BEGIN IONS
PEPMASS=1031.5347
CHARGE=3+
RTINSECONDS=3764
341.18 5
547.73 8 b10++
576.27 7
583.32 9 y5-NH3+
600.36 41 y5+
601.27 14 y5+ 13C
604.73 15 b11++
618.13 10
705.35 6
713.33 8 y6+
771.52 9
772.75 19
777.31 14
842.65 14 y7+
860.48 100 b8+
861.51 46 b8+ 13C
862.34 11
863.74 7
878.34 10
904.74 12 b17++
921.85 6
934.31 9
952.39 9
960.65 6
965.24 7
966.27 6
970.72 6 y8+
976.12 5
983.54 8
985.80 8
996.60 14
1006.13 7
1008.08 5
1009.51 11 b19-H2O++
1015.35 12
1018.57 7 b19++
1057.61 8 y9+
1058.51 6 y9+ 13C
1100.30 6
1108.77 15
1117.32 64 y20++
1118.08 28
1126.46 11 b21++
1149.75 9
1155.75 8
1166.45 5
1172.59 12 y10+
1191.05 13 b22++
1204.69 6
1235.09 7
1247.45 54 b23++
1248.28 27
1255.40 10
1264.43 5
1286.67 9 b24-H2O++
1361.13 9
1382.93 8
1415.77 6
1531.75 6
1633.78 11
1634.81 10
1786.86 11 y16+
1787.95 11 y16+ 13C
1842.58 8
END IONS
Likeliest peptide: YGVRPATDPHIVGSLDELDSQELPENLK (90%)
PTMs: none; Calculated monoisotopic mass: 3091.5462 Da; Intensity explained: 56%; Cleavages seen: 11 of 27; Neutral mass: 3091.582 Da

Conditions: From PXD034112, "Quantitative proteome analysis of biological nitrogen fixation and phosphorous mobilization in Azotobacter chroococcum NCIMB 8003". The peptides result from digestion with trypsin. The mass spectrometer used was Orbitrap Fusion, with CID as the fragmentation method. Fragment tolerance: 0.5 m/z.